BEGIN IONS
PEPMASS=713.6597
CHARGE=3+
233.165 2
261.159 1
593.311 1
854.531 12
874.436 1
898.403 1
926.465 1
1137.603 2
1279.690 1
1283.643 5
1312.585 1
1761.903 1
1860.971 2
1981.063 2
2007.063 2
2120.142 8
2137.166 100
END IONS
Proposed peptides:
1. HMDIIETMGNVSNIYC[Carbamidomethyl]NK (0.60)
Ion assignments: 261.159 = y2+, 898.403 = y7+

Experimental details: The biological material was derived from Nematostella vectensis. Cleaved with trypsin. The instrument in this experiment was Q Exactive. Fragments with a clear isotope pattern were recalculated as singly charged ions.